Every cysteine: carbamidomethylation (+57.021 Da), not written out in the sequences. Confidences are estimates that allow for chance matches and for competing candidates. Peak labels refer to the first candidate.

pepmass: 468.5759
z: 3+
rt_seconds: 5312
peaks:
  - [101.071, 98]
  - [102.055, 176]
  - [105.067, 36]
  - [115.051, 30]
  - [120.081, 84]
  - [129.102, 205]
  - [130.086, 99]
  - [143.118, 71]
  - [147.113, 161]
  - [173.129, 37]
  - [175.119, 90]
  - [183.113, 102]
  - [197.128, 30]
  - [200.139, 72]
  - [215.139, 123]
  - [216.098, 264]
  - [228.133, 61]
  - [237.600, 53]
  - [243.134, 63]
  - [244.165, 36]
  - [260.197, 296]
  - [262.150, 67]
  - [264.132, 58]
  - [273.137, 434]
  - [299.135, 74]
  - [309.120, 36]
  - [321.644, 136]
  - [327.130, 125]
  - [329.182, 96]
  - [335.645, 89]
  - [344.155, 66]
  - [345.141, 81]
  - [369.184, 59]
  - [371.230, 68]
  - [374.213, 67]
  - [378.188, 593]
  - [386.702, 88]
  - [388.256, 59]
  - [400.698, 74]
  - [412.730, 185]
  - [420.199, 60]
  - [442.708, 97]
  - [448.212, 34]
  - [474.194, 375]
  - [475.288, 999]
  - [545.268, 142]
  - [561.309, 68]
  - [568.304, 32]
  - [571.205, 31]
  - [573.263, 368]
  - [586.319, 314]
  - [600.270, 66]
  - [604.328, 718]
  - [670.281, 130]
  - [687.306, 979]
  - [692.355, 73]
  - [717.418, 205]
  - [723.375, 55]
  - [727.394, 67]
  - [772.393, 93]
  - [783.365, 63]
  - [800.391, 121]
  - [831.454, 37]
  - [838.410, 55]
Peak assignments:
147.113: y1
260.197: y2
388.256: y3
475.288: y4
604.328: y5
717.418: y6
831.454: y7
474.194: b4
237.600: b4++
573.263: b5
687.306: b6
344.155: b6++
800.391: b7
400.698: b7++
129.102: y1-H2O
130.086: y1-NH3
371.230: y3-NH3
586.319: y5-H2O
670.281: b6-NH3
335.645: b6-NH3++
783.365: b7-NH3
545.268: a5
772.393: a7
200.139: int NL-CO
215.139: int LE-CO
216.098: int SQ
228.133: int NL
243.134: int LE
327.130: int ESQ-H2O
329.182: int SQL
345.141: int ESQ
101.071: imm. Q
102.055: imm. E
Rank 1: SDRDVNLESQLK 99%
Elemental formula: C57H98N18O23
Calculated monoisotopic mass: 1402.7052 Da
Mass error: +0.5 ppm
Backbone bonds with an ion: 8 of 11

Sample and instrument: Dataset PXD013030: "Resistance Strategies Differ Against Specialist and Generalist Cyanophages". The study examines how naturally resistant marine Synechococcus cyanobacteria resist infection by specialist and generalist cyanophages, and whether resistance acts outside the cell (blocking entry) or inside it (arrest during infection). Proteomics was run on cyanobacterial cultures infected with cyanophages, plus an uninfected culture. Proteolysis was carried out with trypsin. Which instrument and fragmentation? Q Exactive and HCD.